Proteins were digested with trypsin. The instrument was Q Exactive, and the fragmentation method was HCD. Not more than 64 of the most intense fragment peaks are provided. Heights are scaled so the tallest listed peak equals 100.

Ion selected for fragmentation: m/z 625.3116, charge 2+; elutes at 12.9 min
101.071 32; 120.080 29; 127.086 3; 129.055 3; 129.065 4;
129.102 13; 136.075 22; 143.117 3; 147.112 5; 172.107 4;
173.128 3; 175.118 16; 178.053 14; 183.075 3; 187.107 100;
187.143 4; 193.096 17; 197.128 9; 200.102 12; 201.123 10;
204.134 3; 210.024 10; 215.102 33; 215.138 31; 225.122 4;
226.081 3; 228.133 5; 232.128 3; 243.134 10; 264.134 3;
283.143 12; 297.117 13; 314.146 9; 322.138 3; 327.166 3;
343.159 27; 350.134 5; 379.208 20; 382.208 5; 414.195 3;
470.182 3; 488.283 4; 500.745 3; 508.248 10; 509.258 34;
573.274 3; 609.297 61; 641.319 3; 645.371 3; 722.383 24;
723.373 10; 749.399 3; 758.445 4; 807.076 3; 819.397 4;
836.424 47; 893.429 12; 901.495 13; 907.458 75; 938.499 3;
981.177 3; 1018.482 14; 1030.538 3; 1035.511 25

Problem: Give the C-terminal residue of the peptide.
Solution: Arginine, i.e. R.

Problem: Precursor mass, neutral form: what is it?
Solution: M = (m/z − 1.00728) × 2 = 1248.609 Da.

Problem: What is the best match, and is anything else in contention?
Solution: DVQANITEGFR 99%

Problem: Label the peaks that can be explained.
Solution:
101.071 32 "imm(Q)"; 120.080 29 "imm(F)"; 127.086 3 "n/a"; 129.055 3 "n/a"; 129.065 4 "n/a";
129.102 13 "n/a"; 136.075 22 "n/a"; 143.117 3 "n/a"; 147.112 5 "n/a"; 172.107 4 "internal QA-CO";
173.128 3 "n/a"; 175.118 16 "y1"; 178.053 14 "n/a"; 183.075 3 "n/a"; 187.107 100 "a2";
187.143 4 "internal IT-CO"; 193.096 17 "n/a"; 197.128 9 "internal IT-H2O"; 200.102 12 "internal QA"; 201.123 10 "n/a";
204.134 3 "n/a"; 210.024 10 "n/a"; 215.102 33 "b2"; 215.138 31 "internal IT"; 225.122 4 "n/a";
226.081 3 "n/a"; 228.133 5 "internal VQ"; 232.128 3 "n/a"; 243.134 10 "n/a"; 264.134 3 "n/a";
283.143 12 "n/a"; 297.117 13 "n/a"; 314.146 9 "internal QAN"; 322.138 3 "n/a"; 327.166 3 "n/a";
343.159 27 "b3"; 350.134 5 "n/a"; 379.208 20 "y3"; 382.208 5 "n/a"; 414.195 3 "b4";
470.182 3 "n/a"; 488.283 4 "n/a"; 500.745 3 "n/a"; 508.248 10 "y4"; 509.258 34 "y9-H2O++";
573.274 3 "n/a"; 609.297 61 "y5"; 641.319 3 "b6"; 645.371 3 "n/a"; 722.383 24 "y6";
723.373 10 "n/a"; 749.399 3 "n/a"; 758.445 4 "n/a"; 807.076 3 "n/a"; 819.397 4 "y7-NH3";
836.424 47 "y7"; 893.429 12 "n/a"; 901.495 13 "n/a"; 907.458 75 "y8"; 938.499 3 "n/a";
981.177 3 "n/a"; 1018.482 14 "y9-NH3"; 1030.538 3 "n/a"; 1035.511 25 "y9"

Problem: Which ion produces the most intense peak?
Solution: m/z 187.107, ion a2, the first 2 residues (DV), charge 1+, minus CO.